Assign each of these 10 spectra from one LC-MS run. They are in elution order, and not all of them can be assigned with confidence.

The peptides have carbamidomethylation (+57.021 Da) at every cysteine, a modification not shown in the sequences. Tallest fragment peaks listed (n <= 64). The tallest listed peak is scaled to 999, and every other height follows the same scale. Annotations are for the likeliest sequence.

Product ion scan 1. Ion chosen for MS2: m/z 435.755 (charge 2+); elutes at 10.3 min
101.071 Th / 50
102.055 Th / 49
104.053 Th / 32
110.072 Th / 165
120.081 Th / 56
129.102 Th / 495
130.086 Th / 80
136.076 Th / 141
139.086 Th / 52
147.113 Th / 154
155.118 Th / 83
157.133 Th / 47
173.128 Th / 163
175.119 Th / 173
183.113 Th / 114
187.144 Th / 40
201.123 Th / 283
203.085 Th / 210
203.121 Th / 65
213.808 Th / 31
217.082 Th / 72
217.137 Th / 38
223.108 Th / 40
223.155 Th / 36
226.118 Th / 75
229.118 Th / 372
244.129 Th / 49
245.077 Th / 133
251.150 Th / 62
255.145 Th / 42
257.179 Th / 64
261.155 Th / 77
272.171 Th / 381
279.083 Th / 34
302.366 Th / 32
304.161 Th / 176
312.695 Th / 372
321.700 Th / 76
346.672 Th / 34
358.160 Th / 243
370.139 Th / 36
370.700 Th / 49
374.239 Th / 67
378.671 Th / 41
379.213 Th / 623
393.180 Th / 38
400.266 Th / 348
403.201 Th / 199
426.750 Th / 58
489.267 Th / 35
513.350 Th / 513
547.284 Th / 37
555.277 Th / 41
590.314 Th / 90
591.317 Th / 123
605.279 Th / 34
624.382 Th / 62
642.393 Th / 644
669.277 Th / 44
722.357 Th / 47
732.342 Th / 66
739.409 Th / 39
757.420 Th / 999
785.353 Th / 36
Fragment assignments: [(175.12, "y1"), (272.17, "y2"), (400.27, "y3"), (513.35, "y4"), (257.18, "y4^2+"), (642.39, "y5"), (321.70, "y5^2+"), (757.42, "y6"), (379.21, "y6^2+"), (229.12, "b2"), (358.16, "b3"), (255.15, "y2-NH3"), (624.38, "y5-H2O"), (312.70, "y5-H2O^2+"), (739.41, "y6-H2O"), (370.70, "y6-NH3^2+"), (201.12, "a2"), (426.75, "p-H2O^2+"), (217.08, "internal DE-CO"), (245.08, "internal DE"), (102.06, "Imm-E")]
ID: IDELKPR (prob. 99%)

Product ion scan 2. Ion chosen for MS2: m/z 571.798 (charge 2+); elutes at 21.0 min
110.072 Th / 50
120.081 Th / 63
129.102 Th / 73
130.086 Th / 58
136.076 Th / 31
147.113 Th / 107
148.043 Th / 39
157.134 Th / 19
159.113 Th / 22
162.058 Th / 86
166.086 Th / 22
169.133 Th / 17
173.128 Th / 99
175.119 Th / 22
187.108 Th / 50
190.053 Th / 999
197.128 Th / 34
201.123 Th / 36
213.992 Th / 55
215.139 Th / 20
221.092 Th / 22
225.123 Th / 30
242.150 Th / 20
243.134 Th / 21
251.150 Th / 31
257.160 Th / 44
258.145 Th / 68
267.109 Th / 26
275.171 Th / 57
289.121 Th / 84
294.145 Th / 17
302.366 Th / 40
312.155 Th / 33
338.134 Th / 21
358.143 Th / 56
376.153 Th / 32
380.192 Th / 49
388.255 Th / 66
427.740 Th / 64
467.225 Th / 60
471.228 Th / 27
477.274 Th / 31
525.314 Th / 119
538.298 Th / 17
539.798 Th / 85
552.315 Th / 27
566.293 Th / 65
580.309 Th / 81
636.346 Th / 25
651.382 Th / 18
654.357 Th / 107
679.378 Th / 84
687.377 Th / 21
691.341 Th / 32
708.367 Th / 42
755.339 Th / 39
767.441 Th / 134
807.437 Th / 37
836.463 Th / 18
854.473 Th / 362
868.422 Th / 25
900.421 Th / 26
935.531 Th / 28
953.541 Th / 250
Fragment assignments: [(147.11, "y1"), (275.17, "y2"), (388.26, "y3"), (525.31, "y4"), (654.36, "y5"), (767.44, "y6"), (854.47, "y7"), (427.74, "y7^2+"), (953.54, "y8"), (477.27, "y8^2+"), (190.05, "b1"), (289.12, "b2"), (376.15, "b3"), (755.34, "b6"), (868.42, "b7"), (129.10, "y1-H2O"), (130.09, "y1-NH3"), (257.16, "y2-H2O"), (258.15, "y2-NH3"), (636.35, "y5-H2O"), (836.46, "y7-H2O"), (935.53, "y8-H2O"), (225.12, "b2-CH4SO"), (312.16, "b3-CH4SO"), (358.14, "b3-H2O"), (471.23, "b4-H2O"), (691.34, "b6-CH4SO"), (162.06, "a1"), (539.80, "p-CH4SO^2+"), (159.11, "internal VS-CO"), (173.13, "internal SL-CO"), (187.11, "internal VS"), (201.12, "internal SL"), (215.14, "internal LE-CO"), (242.15, "internal IQ"), (243.13, "internal LE"), (251.15, "internal HI"), (267.11, "internal EH"), (380.19, "internal LEH"), (467.23, "internal SLEH"), (110.07, "Imm-H")]
ID: (ac)-M(ox)VSLEHIQK (prob. 99%)

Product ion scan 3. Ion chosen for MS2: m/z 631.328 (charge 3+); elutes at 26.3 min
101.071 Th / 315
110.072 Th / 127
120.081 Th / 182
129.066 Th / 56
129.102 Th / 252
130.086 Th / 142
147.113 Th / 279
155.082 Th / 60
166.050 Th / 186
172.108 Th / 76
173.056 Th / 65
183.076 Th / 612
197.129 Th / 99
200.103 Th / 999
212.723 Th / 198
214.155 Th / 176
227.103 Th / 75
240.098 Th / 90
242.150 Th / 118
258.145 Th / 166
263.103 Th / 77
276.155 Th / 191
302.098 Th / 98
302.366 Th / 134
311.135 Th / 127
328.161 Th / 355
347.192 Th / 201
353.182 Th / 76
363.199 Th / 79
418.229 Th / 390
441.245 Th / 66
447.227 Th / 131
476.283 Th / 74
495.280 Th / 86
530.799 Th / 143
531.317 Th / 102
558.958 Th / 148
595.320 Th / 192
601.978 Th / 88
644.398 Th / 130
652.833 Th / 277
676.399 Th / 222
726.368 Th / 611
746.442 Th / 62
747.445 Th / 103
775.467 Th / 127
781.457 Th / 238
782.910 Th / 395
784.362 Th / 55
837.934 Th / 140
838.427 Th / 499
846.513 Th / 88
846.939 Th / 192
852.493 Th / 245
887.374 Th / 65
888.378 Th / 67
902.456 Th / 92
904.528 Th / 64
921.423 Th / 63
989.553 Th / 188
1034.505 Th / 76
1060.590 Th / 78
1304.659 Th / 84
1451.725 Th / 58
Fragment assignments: [(147.11, "y1"), (276.16, "y2"), (347.19, "y3"), (418.23, "y4"), (531.32, "y5"), (644.40, "y6"), (781.46, "y7"), (852.49, "y8"), (989.55, "y9"), (495.28, "y9^2+"), (1060.59, "y10"), (530.80, "y10^2+"), (595.32, "y11^2+"), (1304.66, "y12"), (652.83, "y12^2+"), (1451.73, "y13"), (726.37, "y13^2+"), (782.91, "y14^2+"), (846.94, "y15^2+"), (200.10, "b2"), (328.16, "b3"), (441.25, "b4"), (129.10, "y1-H2O"), (130.09, "y1-NH3"), (258.15, "y2-H2O"), (837.93, "y15-H2O^2+"), (838.43, "y15-NH3^2+"), (902.46, "y16-NH3^2+"), (183.08, "b2-NH3"), (311.14, "b3-NH3"), (172.11, "a2"), (214.16, "internal QL-CO"), (242.15, "internal QL"), (263.10, "internal FD"), (101.07, "Imm-Q"), (110.07, "Imm-H"), (120.08, "Imm-F")]
ID: AQQLFDEAHAHLIAAEK (prob. 50%) / AQQLFDEAHAHLLAAEK (prob. 50%)
The sequence fits with Ile and with Leu.

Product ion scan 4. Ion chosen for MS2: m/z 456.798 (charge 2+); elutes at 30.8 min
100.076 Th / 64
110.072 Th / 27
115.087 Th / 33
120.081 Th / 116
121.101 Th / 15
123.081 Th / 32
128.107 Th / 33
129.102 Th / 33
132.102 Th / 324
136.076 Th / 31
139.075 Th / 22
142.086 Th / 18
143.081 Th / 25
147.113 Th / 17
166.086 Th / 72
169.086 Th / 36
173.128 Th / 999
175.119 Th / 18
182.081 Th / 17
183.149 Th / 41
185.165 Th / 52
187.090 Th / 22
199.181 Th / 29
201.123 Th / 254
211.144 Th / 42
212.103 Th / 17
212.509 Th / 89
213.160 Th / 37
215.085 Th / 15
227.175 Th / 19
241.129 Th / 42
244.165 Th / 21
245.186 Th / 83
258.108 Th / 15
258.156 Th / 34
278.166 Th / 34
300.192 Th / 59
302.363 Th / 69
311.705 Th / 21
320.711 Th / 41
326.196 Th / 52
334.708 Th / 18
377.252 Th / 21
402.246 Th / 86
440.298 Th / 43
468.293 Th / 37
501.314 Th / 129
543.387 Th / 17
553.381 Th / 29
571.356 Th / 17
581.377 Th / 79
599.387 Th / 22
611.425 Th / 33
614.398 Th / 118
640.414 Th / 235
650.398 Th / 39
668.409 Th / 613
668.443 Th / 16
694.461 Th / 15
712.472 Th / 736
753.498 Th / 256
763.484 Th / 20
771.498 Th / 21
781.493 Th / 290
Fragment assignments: [(132.10, "y1"), (245.19, "y2"), (611.43, "y5"), (712.47, "y6"), (201.12, "b2"), (278.17, "b5^2+"), (668.41, "b6"), (334.71, "b6^2+"), (781.49, "b7"), (227.18, "y2-H2O"), (694.46, "y6-H2O"), (650.40, "b6-H2O"), (326.20, "b6-NH3^2+"), (763.48, "b7-H2O"), (173.13, "a2"), (640.41, "a6"), (753.50, "a7"), (183.15, "internal PI-CO"), (211.14, "internal PI"), (258.16, "internal TR"), (468.29, "internal ITRP")]
ID: SITRPIIL (prob. 95%)

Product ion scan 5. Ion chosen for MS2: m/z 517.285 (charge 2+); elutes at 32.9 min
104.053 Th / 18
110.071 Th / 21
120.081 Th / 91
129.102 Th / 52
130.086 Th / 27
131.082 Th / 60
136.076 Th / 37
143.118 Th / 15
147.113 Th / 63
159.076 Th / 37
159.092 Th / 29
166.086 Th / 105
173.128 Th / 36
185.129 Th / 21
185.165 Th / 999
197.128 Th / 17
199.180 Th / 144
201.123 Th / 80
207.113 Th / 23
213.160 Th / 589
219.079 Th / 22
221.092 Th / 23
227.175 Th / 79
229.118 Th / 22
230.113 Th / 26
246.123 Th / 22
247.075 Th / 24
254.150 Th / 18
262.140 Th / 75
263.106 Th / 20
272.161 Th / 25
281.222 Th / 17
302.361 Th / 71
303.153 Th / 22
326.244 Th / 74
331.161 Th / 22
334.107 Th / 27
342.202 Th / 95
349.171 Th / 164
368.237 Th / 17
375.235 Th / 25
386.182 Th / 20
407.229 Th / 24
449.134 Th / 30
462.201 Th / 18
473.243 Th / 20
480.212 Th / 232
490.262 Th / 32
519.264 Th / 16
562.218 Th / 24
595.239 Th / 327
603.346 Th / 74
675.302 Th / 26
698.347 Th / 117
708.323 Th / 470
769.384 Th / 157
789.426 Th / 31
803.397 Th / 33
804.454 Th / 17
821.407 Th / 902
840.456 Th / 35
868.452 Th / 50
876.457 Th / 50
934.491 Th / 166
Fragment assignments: [(147.11, "y1"), (262.14, "y2"), (349.17, "y3"), (480.21, "y4"), (595.24, "y5"), (708.32, "y6"), (821.41, "y7"), (934.49, "y8"), (213.16, "b2"), (326.24, "b3"), (129.10, "y1-H2O"), (130.09, "y1-NH3"), (331.16, "y3-H2O"), (462.20, "y4-H2O"), (803.40, "y7-H2O"), (185.17, "a2"), (199.18, "internal LL-CO"), (201.12, "internal LD-CO"), (219.08, "internal MS"), (227.18, "internal LL"), (229.12, "internal LD"), (247.08, "internal DM"), (334.11, "internal DMS"), (342.20, "internal LLD"), (449.13, "internal DMSD"), (473.24, "internal LLDM"), (104.05, "Imm-M")]
ID: VLLLDMSDK (prob. 99%)

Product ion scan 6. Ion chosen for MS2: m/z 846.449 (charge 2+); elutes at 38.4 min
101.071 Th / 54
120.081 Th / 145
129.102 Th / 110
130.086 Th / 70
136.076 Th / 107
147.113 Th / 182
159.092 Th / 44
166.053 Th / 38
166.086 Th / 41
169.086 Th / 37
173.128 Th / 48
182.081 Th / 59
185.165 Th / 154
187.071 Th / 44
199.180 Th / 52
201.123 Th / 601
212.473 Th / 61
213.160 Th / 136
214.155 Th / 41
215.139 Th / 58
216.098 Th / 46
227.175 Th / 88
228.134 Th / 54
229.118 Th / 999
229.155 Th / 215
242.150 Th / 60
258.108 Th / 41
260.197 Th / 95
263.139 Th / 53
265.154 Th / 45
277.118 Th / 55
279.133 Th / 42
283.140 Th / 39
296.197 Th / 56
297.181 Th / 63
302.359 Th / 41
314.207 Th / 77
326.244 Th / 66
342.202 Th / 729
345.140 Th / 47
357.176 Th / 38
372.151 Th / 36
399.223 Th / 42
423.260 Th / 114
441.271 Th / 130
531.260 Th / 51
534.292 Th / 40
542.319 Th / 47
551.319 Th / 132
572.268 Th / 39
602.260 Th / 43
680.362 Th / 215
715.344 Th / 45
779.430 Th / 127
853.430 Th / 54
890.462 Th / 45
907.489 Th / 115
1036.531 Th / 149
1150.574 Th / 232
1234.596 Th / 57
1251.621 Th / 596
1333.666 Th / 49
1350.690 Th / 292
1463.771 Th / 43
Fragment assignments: [(147.11, "y1"), (260.20, "y2"), (423.26, "y3"), (551.32, "y4"), (680.36, "y5"), (779.43, "y6"), (907.49, "y7"), (1036.53, "y8"), (1150.57, "y9"), (1251.62, "y10"), (1350.69, "y11"), (1463.77, "y12"), (229.12, "b2"), (342.20, "b3"), (441.27, "b4"), (542.32, "b5"), (129.10, "y1-H2O"), (130.09, "y1-NH3"), (534.29, "y4-NH3"), (890.46, "y7-NH3"), (1234.60, "y10-NH3"), (1333.67, "y11-NH3"), (201.12, "a2"), (314.21, "a3"), (185.17, "internal IV-CO"), (199.18, "internal II-CO"), (213.16, "internal IV"), (216.10, "internal TN"), (227.18, "internal II"), (228.13, "internal QV"), (258.11, "internal EQ"), (326.24, "internal IIV"), (345.14, "internal TNE"), (357.18, "internal EQV"), (372.15, "internal NEQ"), (101.07, "Imm-Q"), (136.08, "Imm-Y")]
ID: DIIVTNEQVEQYLK (prob. 99%)

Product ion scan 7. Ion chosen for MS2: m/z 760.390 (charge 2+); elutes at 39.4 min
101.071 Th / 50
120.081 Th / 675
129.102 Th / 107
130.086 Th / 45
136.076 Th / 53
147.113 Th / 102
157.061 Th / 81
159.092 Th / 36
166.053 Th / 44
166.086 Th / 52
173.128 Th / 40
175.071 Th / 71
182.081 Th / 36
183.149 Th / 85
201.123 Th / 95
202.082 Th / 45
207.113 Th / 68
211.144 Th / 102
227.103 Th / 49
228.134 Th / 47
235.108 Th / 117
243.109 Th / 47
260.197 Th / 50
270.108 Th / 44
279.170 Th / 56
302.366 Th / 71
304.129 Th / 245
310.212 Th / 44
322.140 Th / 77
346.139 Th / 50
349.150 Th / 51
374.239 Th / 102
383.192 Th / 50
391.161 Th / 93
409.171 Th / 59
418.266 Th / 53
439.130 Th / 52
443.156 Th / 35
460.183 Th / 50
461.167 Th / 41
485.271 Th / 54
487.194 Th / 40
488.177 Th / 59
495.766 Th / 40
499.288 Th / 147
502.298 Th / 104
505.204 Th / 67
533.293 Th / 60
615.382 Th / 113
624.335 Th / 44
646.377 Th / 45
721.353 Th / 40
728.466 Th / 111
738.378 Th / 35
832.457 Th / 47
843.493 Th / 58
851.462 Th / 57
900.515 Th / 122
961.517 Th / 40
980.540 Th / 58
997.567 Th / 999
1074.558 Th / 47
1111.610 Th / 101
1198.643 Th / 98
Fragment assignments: [(147.11, "y1"), (260.20, "y2"), (374.24, "y3"), (502.30, "y4"), (615.38, "y5"), (728.47, "y6"), (843.49, "y7"), (900.52, "y8"), (997.57, "y9"), (499.29, "y9^2+"), (1111.61, "y10"), (1198.64, "y11"), (175.07, "b2"), (322.14, "b3"), (409.17, "b4"), (129.10, "y1-H2O"), (130.09, "y1-NH3"), (485.27, "y4-NH3"), (980.54, "y9-NH3"), (157.06, "b2-H2O"), (304.13, "b3-H2O"), (391.16, "b4-H2O"), (505.20, "b5-H2O"), (202.08, "internal SN"), (207.11, "internal SF-CO"), (228.13, "internal NL"), (235.11, "internal SF"), (243.11, "internal QN"), (270.11, "internal PGD"), (349.15, "internal FSN"), (383.19, "internal PGDL"), (624.34, "internal PGDLLQ"), (101.07, "Imm-Q"), (120.08, "Imm-F")]
ID: SSFSNPGDLLQNLK (prob. 99%)
Probably mixed in: IPLVKPEPNDVNQWIDTGLK, 3+, precursor 759.42. Ions: b2 211.14, y4 418.27, y5 533.29, y6 646.38, y7 832.46, y9 1074.56

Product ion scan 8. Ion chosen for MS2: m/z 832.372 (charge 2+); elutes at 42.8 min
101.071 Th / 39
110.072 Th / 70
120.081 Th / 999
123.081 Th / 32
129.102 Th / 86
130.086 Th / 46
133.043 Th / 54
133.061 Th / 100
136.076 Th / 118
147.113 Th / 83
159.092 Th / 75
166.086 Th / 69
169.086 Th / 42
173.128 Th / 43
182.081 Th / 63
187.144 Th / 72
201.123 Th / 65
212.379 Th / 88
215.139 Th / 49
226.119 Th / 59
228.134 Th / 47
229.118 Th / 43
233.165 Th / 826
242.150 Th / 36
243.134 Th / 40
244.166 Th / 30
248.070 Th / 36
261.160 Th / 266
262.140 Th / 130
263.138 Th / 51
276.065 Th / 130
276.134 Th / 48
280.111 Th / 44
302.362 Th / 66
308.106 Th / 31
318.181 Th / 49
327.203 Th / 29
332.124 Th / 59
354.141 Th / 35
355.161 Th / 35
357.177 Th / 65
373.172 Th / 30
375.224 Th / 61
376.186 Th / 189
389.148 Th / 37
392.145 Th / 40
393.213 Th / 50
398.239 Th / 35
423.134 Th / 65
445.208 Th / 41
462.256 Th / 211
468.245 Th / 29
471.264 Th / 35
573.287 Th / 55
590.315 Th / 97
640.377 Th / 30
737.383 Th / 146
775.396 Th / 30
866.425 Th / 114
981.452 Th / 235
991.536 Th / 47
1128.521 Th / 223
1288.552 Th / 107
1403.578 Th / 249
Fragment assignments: [(147.11, "y1"), (262.14, "y2"), (375.22, "y3"), (462.26, "y4"), (590.32, "y5"), (737.38, "y6"), (866.43, "y7"), (981.45, "y8"), (1128.52, "y9"), (1288.55, "y10"), (1403.58, "y11"), (261.16, "b2"), (376.19, "b3"), (129.10, "y1-H2O"), (130.09, "y1-NH3"), (573.29, "y5-NH3"), (233.17, "a2"), (173.13, "internal SL-CO"), (201.12, "internal SL"), (229.12, "internal LD"), (248.07, "internal DC-CO"), (276.07, "internal DC"), (276.13, "internal FQ"), (280.11, "internal CF-CO"), (308.11, "internal CF"), (389.15, "internal LDC"), (392.15, "internal FDE"), (423.13, "internal DCF"), (101.07, "Imm-Q"), (120.08, "Imm-F"), (133.04, "Imm-C(cam)")]
ID: FLDCFDEFQSLDK (prob. 99%)

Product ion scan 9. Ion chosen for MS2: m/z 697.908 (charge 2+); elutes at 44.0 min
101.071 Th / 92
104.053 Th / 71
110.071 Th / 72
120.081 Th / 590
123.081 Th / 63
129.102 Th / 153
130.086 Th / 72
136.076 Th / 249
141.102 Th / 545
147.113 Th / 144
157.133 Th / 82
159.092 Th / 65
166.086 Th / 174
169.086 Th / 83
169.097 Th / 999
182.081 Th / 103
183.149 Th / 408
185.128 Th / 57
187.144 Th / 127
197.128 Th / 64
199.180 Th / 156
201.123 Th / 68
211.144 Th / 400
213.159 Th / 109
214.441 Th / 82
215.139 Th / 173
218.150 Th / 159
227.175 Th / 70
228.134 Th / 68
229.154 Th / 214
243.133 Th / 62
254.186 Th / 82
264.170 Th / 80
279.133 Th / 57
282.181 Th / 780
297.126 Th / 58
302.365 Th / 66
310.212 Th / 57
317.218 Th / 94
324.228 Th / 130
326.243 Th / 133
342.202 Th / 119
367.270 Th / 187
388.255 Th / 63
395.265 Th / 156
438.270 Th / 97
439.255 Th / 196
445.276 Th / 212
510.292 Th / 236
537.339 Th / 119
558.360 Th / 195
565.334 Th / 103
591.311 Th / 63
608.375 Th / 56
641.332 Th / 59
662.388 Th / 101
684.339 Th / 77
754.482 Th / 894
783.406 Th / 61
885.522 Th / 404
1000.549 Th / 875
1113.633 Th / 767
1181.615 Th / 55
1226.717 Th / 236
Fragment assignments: [(147.11, "y1"), (218.15, "y2"), (317.22, "y3"), (388.26, "y4"), (445.28, "y5"), (558.36, "y6"), (754.48, "y8"), (885.52, "y9"), (1000.55, "y10"), (1113.63, "y11"), (1226.72, "y12"), (662.39, "y13^2+"), (169.10, "b2"), (282.18, "b3"), (395.27, "b4"), (510.29, "b5"), (641.33, "b6"), (129.10, "y1-H2O"), (130.09, "y1-NH3"), (201.12, "y2-NH3"), (264.17, "b3-H2O"), (141.10, "a2"), (254.19, "a3"), (367.27, "a4"), (183.15, "internal PI-CO"), (197.13, "internal PV"), (199.18, "internal II-CO"), (211.14, "internal PI"), (213.16, "internal VL"), (227.18, "internal II"), (228.13, "internal GAV"), (310.21, "internal PVL"), (324.23, "internal PII"), (342.20, "internal IID"), (438.27, "internal PVLGA"), (439.26, "internal PIID"), (537.34, "internal PVLGAV"), (104.05, "Imm-M")]
ID: APIIDMPVLGAVAK (prob. 99%)

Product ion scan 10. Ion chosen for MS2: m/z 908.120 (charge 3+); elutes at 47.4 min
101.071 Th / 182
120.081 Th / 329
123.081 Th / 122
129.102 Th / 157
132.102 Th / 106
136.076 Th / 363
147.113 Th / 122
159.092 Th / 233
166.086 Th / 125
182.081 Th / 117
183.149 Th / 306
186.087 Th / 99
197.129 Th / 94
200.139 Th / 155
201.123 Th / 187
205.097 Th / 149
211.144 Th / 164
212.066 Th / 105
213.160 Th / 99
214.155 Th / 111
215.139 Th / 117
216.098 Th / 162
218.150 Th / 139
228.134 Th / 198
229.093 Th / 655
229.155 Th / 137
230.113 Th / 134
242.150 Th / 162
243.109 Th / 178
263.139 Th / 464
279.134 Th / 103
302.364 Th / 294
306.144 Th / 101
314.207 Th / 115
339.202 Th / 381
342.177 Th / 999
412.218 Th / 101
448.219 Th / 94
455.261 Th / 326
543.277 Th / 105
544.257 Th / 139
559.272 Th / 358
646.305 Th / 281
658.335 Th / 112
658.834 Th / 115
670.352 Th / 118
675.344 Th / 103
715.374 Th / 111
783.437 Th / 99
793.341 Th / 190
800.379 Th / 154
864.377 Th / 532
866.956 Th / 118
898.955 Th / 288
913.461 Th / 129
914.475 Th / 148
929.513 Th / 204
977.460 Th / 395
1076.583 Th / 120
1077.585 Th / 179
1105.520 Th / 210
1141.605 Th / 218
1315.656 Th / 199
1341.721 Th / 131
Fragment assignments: [(147.11, "y1"), (218.15, "y2"), (559.27, "y5"), (646.31, "y6"), (793.34, "y7"), (864.38, "y8"), (977.46, "y9"), (1105.52, "y10"), (1315.66, "y12"), (658.34, "y12^2+"), (229.09, "b2"), (342.18, "b3"), (455.26, "b4"), (129.10, "y1-H2O"), (200.14, "y2-H2O"), (201.12, "y2-NH3"), (800.38, "y8-CH4SO"), (913.46, "y9-CH4SO"), (544.26, "y10-H2O^2+"), (212.07, "b2-NH3"), (183.15, "internal PI-CO"), (186.09, "internal AN"), (211.14, "internal PI"), (214.16, "internal IQ-CO"), (228.13, "internal NL"), (230.11, "internal TQ"), (242.15, "internal IQ"), (339.20, "internal PIQ"), (448.22, "internal FTQA"), (101.07, "Imm-Q"), (120.08, "Imm-F"), (136.08, "Imm-Y"), (658.83, "y12^2+ isotope")]
ID: NNLIFTQANIYDPIQIAM(ox)SPEDAK (prob. 99%)

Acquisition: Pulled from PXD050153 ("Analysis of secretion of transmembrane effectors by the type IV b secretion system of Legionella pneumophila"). The sample under study is from Legionella pneumophila. The study asks how transmembrane-domain effectors of Legionella pneumophila are secreted by the type IVb (Dot/Icm) secretion system. Bacterial crude membranes were separated on a sucrose density gradient into 12 fractions, and fractions were analysed by in-gel digestion and LC-MS/MS to profile effector localisation. Some inner membrane samples were urea-extracted before analysis. Protein digestion was performed with trypsin. Measured on Q Exactive (HCD).